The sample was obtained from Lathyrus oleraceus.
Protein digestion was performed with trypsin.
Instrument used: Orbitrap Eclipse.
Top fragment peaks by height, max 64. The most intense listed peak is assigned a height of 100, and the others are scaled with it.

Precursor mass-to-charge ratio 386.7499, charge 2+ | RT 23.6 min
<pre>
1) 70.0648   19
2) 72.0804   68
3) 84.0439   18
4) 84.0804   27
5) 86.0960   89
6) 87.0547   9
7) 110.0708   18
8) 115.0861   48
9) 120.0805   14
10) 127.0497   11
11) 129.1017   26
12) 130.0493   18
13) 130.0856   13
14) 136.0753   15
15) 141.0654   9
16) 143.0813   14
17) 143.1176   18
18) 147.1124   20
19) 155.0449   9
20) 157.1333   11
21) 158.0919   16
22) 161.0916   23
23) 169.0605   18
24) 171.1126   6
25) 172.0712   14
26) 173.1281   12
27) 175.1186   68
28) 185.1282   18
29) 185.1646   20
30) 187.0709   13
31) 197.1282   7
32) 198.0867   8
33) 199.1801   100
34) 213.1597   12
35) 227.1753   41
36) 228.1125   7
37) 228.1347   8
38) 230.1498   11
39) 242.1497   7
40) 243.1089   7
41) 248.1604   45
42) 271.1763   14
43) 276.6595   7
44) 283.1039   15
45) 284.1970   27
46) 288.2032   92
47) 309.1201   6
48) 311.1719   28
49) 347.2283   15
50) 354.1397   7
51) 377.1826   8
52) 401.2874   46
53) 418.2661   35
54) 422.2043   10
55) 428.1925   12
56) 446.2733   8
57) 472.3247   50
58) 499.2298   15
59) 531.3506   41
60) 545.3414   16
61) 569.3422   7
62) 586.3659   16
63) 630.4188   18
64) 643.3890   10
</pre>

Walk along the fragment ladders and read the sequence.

At charge 2+, a precursor m/z of 386.7499 gives a neutral mass of 771.485 Da.

y ladder (C-terminus first), start = water + proton (19.018):
y1 147.1124: +128.0946 = K
y2 248.1604: +101.0480 = T
y3 347.2283: +99.0679 = V
y4 418.2661: +71.0378 = A
y5 531.3506: +113.0845 = L/I
y6 630.4188: +99.0682 = V
The last y ion falls 142.07 short of MH+, which corresponds to possibly A + A

Here is the b series, read from the N-terminus and starting from a proton (1.007):
b2 143.0813: +142.0740 = possibly A + A
b3 242.1497: +99.0684 = V

So far the sequence reads {142.0740}VLAVTK, with masses in place of the unread parts. Leu and Ile weigh the same, so both are written L.

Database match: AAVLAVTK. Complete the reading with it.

- AA: calculated 142.074, observed 142.0740
The whole peptide comes to 771.485 Da, against 771.485 measured.

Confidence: very strong
Fragment ions: 147.1124 = y1 | 248.1604 = y2 | 347.2283 = y3 | 418.2661 = y4 | 531.3506 = y5 | 630.4188 = y6 | 143.0813 = b2 | 242.1497 = b3 | 129.1017 = y1-H2O | 130.0856 = y1-NH3 | 230.1498 = y2-H2O | 115.0861 = a2 | 284.1970 = AVL internal | 72.0804 = imm. V | 84.0804 = imm. K-NH3 | 86.0960 = imm. L/I
Another precursor seems to contribute: EGNAIIR (2+), giving 175.1186 = y1 | 187.0709 = b2 | 288.2032 = y2 | 401.2874 = y3 | 472.3247 = y4 | 586.3659 = y5 | 643.3890 = y6